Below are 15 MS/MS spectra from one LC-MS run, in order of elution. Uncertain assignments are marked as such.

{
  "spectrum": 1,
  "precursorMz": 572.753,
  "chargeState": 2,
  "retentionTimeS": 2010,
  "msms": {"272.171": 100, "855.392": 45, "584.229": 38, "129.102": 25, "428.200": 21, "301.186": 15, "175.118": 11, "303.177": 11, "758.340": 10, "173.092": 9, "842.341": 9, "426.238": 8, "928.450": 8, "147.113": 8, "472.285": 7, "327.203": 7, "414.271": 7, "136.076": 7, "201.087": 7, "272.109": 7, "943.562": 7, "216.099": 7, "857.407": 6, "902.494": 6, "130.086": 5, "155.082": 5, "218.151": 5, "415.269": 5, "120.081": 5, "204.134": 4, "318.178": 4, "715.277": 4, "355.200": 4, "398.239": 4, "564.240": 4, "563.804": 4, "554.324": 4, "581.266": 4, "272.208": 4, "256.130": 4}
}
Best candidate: ASMPGAQDDPR
Certainty: high
Other possibilities: n/a
Annotation: 155.082: internal PG, 175.118: y1, 272.109: b3-H2O, 272.171: y2, 428.200: y8^2, 564.240: p-NH3^2, 584.229: internal PGAQDD, 758.340: y7, 855.392: y8

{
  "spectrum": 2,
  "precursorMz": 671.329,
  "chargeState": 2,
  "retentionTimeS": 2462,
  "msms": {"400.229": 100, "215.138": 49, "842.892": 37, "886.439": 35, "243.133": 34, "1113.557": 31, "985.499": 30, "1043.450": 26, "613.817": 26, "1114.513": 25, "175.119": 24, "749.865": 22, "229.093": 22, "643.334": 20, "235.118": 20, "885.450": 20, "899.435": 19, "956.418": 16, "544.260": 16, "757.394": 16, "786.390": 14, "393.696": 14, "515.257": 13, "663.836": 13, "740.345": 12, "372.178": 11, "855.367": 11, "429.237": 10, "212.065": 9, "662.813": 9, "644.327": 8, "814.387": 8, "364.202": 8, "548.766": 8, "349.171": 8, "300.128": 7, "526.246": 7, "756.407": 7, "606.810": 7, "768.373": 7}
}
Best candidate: DLQEEPAPMRR
Certainty: very high
Other possibilities: n/a
Annotation: 175.119: y1, 364.202: y6^2, 548.766: y9-NH3^2, 613.817: y10^2, 662.813: p-NH3^2, 985.499: y8, 1113.557: y9
Likely also present: IEPHHTAVLGEGDNVQVENKDPQR [z=4] - 243.133: b2, 400.229: y3, 515.257: y4, 757.394: y6, 786.390: b7, 885.450: b8, 886.439: y7

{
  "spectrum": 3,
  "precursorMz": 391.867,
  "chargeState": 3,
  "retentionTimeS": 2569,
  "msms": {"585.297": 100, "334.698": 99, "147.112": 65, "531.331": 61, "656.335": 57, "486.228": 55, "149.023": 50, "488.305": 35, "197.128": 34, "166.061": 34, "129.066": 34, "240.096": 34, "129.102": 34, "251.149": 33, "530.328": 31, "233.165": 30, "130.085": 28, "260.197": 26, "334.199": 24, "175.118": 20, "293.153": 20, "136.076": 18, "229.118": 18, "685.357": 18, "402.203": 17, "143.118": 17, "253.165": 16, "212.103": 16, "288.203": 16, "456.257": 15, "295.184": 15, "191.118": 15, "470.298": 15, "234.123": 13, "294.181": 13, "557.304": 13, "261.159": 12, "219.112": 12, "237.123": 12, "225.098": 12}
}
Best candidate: EQLFAVSHDK
Certainty: very high
Other possibilities: n/a
Annotation: 129.102: y1-H2O, 130.085: y1-NH3, 147.112: y1, 240.096: b2-H2O, 293.153: y5^2, 402.203: y7^2, 486.228: y4, 585.297: y5, 656.335: y6

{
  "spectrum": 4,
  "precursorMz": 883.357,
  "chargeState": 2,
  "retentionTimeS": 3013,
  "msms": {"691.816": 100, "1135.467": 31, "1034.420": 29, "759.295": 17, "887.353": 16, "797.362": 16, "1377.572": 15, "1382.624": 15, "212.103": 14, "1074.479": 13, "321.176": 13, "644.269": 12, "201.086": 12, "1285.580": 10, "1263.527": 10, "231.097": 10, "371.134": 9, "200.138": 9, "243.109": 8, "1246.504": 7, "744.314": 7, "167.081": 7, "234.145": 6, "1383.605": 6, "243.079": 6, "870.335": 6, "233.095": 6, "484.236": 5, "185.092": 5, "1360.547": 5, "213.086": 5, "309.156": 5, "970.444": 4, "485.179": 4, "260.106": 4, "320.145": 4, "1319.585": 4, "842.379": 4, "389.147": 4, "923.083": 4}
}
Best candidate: EMQNQTFQDC[Carbamidomethyl]YSSK
Certainty: very high
Other possibilities: n/a
Annotation: 233.095: a2, 234.145: y2, 243.079: b2-H2O, 243.109: internal QN, 260.106: internal MQ, 321.176: y3, 371.134: b3-H2O, 389.147: b3, 484.236: y4, 485.179: b4-H2O, 644.269: y5, 744.314: y12-H2O^2, 759.295: y6, 887.353: y7, 1034.420: y8, 1135.467: y9, 1246.504: y10-NH3, 1263.527: y10, 1360.547: y11-NH3, 1377.572: y11

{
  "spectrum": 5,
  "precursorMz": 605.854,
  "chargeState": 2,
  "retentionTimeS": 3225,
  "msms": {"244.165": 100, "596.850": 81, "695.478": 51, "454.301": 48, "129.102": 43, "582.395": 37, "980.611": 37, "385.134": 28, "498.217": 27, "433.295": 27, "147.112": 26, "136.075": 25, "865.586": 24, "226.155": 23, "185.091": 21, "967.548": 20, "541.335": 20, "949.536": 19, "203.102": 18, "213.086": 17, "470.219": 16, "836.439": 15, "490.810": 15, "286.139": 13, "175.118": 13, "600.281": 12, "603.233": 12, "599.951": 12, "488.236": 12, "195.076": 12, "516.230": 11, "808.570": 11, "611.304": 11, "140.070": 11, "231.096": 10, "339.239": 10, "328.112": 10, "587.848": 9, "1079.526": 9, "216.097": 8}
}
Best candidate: ETDGLLKPLPK
Certainty: very high
Other possibilities: n/a
Annotation: 129.102: y1-H2O, 147.112: y1, 203.102: a2, 213.086: b2-H2O, 226.155: y2-H2O, 231.096: b2, 244.165: y2, 286.139: internal DGL, 328.112: b3-H2O, 339.239: y3-H2O, 385.134: b4-H2O, 433.295: y8^2, 454.301: y4, 488.236: a5, 490.810: y9^2, 498.217: b5-H2O, 516.230: b5, 541.335: y10^2, 582.395: y5, 596.850: p-H2O^2, 611.304: b6-H2O, 695.478: y6, 808.570: y7, 836.439: b8-H2O, 865.586: y8, 949.536: b9-H2O, 967.548: b9, 980.611: y9

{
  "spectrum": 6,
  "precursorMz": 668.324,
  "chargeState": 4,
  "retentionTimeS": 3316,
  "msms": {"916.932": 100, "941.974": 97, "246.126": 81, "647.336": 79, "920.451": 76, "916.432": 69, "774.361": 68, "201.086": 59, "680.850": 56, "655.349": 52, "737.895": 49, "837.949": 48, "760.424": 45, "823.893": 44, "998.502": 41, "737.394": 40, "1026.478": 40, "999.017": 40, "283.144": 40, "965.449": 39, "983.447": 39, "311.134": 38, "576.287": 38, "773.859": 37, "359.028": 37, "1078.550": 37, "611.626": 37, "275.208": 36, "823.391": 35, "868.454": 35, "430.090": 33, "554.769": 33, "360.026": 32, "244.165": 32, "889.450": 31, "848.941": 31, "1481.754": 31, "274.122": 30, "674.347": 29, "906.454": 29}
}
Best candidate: AENSIC[Carbamidomethyl]IADSKPQPYQNVTNHVGK
Certainty: high
Other possibilities: n/a
Annotation: 201.086: b2, 655.349: y6, 737.394: y7-NH3, 848.941: y15^2, 868.454: y8, 906.454: y16^2, 941.974: y17^2, 998.502: y18^2, 1078.550: y19^2, 1481.754: y13

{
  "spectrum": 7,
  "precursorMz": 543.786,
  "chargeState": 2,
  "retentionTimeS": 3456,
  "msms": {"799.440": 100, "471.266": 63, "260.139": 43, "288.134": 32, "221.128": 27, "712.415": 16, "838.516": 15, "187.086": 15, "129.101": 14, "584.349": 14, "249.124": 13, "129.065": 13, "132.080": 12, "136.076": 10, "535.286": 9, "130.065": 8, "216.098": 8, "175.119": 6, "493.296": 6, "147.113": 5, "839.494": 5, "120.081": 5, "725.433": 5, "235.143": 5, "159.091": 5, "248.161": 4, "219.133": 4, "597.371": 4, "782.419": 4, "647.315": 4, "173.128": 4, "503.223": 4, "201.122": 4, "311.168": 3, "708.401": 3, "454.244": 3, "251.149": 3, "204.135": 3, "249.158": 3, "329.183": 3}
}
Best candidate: TWSQLPGAAR
Certainty: very high
Other possibilities: n/a
Annotation: 129.065: internal GA, 159.091: imm(W), 175.119: y1, 216.098: internal SQ, 260.139: a2, 288.134: b2, 311.168: internal SQL-H2O, 329.183: internal SQL, 454.244: y5-NH3, 471.266: y5, 503.223: b4, 584.349: y6, 712.415: y7, 782.419: y8-NH3, 799.440: y8

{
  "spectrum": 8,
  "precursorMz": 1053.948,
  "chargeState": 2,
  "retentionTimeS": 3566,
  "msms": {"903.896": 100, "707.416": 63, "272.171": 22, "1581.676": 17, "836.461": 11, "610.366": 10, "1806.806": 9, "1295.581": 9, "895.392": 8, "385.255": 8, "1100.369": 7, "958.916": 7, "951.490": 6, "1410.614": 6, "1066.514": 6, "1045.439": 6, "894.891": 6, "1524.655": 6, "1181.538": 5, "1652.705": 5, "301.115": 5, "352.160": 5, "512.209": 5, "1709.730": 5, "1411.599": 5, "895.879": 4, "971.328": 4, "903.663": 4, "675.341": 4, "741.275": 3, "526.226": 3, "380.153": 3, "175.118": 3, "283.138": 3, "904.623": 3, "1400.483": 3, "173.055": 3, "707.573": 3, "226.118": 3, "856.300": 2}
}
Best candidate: GDQPGAGNDNDDDEPPQLPR
Certainty: very high
Other possibilities: n/a
Annotation: 173.055: b2, 175.118: y1, 226.118: internal QP, 272.171: y2, 283.138: internal QPG, 301.115: b3, 380.153: b4-H2O, 385.255: y3, 512.209: internal PGAGND, 526.226: b6, 610.366: y5, 707.416: y6, 836.461: y7, 894.891: y17-H2O^2, 895.392: y17-NH3^2, 903.896: y17^2, 951.490: y8, 958.916: y18-H2O^2, 1045.439: p-NH3^2, 1066.514: y9, 1181.538: y10, 1295.581: y11, 1400.483: b14, 1410.614: y12, 1524.655: y13, 1581.676: y14, 1652.705: y15, 1709.730: y16, 1806.806: y17

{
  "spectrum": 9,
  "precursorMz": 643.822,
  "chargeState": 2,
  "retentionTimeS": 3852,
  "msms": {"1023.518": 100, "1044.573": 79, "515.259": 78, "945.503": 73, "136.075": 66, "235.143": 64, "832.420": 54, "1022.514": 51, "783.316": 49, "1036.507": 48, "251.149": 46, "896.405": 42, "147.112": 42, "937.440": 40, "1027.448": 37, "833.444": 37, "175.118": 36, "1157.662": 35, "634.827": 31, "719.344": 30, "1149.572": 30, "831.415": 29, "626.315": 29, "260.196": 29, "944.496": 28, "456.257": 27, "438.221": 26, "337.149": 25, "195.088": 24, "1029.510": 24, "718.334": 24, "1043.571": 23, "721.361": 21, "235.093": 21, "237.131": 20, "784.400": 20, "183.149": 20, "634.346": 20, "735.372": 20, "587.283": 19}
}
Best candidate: HGDGSTLDIMLK
Certainty: very high
Other possibilities: n/a
Annotation: 147.112: y1, 195.088: b2, 260.196: y2, 634.827: p-H2O^2, 783.316: b8, 896.405: b9, 1027.448: b10, 1149.572: y11
Likely also present: KLVIIEGDLER [z=2] - 175.118: y1, 718.334: y6, 831.415: y7, 944.496: y8, 1043.571: y9

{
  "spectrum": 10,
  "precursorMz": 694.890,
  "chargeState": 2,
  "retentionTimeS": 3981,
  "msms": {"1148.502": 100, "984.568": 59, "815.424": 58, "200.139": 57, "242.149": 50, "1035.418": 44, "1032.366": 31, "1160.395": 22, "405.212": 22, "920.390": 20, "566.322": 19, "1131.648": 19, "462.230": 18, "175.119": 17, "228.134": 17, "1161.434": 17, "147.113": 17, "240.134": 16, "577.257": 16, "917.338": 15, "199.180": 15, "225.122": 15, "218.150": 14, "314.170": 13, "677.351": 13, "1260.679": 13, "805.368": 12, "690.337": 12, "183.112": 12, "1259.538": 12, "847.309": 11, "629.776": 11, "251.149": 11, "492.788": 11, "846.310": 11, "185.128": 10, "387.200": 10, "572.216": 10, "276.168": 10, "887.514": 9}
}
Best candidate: KEFPGLAEVTVAK
Certainty: very high
Other possibilities: n/a
Annotation: 147.113: y1, 200.139: y2-H2O, 218.150: y2, 240.134: b2-H2O, 314.170: internal LAE, 387.200: b3-H2O, 405.212: b3, 492.788: y10^2, 566.322: y11^2, 887.514: y9, 984.568: y10, 1260.679: y12
Likely also present: LQLDDDIDGETR [z=2] - 175.119: y1, 242.149: b2, 276.168: y2, 462.230: y4, 577.257: y5, 690.337: y6, 805.368: y7, 920.390: y8, 1035.418: y9, 1148.502: y10

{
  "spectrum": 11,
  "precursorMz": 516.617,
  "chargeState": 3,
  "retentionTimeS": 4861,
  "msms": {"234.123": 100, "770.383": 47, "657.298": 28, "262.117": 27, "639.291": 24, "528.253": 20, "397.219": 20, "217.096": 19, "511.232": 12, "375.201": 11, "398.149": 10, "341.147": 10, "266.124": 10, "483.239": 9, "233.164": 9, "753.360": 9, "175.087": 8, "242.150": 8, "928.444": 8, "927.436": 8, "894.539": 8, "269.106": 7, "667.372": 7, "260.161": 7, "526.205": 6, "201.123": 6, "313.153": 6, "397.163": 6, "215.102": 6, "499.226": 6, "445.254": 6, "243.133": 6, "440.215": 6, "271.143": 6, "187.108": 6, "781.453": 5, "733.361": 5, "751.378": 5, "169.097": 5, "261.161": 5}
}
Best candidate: VDPDQVILSHSPLK
Certainty: low
Other possibilities: n/a
Annotation: 187.108: a2, 215.102: b2, 445.254: y12^3, 667.372: y12^2, 781.453: y7, 894.539: y8
Likely also present: NFLEMHQL [z=2] - 260.161: y2, 262.117: b2, 375.201: b3, 397.219: y3, 657.298: y5, 770.383: y6

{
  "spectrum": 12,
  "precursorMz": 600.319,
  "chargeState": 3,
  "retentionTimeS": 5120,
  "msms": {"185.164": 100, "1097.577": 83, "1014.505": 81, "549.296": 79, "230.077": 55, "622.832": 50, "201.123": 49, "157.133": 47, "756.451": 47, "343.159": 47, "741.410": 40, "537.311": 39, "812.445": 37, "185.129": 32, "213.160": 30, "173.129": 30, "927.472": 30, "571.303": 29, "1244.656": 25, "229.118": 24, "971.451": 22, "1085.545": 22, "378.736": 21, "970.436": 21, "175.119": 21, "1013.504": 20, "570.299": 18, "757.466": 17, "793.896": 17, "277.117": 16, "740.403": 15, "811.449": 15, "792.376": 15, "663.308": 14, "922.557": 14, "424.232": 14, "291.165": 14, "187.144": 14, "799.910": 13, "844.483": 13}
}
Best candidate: LVDNIFPEDPKDGLVK
Certainty: high
Other possibilities: n/a
Annotation: 185.164: a2, 213.160: b2, 343.159: internal DNI, 378.736: y7^2, 537.311: b5-H2O, 549.296: y10^2, 622.832: y11^2, 756.451: y7, 793.896: y14^2, 1097.577: y10, 1244.656: y11

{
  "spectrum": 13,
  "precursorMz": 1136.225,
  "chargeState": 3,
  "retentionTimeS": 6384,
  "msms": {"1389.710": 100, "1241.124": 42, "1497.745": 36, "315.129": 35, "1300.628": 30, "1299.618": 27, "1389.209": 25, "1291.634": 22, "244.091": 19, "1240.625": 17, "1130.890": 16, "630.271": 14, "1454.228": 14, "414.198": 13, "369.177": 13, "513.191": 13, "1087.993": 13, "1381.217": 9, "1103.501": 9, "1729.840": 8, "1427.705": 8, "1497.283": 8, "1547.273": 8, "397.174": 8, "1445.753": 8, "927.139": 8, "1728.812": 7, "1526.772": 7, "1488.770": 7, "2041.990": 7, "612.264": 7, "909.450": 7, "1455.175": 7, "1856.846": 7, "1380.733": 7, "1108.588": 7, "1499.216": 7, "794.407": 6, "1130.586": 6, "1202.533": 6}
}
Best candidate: QDAVSEPVTPASLAALQSDVQPVGHDYVEEVR
Certainty: high
Other possibilities: n/a
Annotation: 244.091: b2, 315.129: b3, 397.174: b4-NH3, 414.198: b4, 612.264: b6-H2O, 630.271: b6, 794.407: y6, 1103.501: y9, 1240.625: y23^2, 1241.124: b25-NH3^2, 1299.618: y11, 1300.628: y11 M+1, 1389.209: y26^2, 1427.705: y12, 1526.772: y13, 1728.812: y15, 1856.846: y16

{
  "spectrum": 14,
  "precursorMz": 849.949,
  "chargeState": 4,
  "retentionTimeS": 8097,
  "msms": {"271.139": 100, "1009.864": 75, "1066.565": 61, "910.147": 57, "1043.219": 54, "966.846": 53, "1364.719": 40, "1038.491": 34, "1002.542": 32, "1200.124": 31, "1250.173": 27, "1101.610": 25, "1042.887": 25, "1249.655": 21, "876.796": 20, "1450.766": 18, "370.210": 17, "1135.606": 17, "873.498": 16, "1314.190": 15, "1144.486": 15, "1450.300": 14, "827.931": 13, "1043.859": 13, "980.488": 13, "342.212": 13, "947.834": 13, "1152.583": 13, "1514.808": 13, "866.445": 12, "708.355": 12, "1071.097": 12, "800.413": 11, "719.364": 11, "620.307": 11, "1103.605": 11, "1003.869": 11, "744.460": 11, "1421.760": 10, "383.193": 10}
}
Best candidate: AQAVEGLTEVEEEELRAELAKVEEEIITLR
Certainty: very high
Other possibilities: n/a
Annotation: 271.139: b3, 342.212: a4, 370.210: b4, 744.460: y6, 800.413: y20^3, 873.498: y7, 910.147: y23^3, 947.834: y24^3, 966.846: y25^3, 980.488: b10-H2O, 1002.542: y8, 1009.864: y26^3, 1042.887: y27^3, 1043.219: y27^3 M+1, 1066.565: y28^3, 1071.097: y18^2, 1101.610: y9, 1135.606: y19^2, 1200.124: y20^2, 1249.655: y21^2, 1314.190: y22^2, 1364.719: y23^2

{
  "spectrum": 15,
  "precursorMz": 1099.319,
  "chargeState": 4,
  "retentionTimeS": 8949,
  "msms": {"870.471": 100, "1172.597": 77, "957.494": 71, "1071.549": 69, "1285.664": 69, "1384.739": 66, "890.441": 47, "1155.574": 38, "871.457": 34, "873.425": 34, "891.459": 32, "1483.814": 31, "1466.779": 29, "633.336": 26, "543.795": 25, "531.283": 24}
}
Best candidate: LAELNSYVPVTAYTGPLVEDFLSGFQVVVLTNSPLEDQLR
Certainty: low
Other possibilities: n/a
Annotation: 531.283: y4, 870.471: y7, 873.425: b8-NH3, 957.494: y8, 1071.549: y9, 1155.574: y10-NH3, 1172.597: y10, 1285.664: y11, 1384.739: y12, 1466.779: y13-NH3, 1483.814: y13

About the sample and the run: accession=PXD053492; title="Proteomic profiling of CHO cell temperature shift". Sample species: Cricetulus griseus. The sample: strain: CHO-K1 (monoclonal antibody producing); material: cells; medium: SFM-II; treatment: temperature shift to 31 °C. Digest: trypsin. Acquisition: HCD on Orbitrap Eclipse.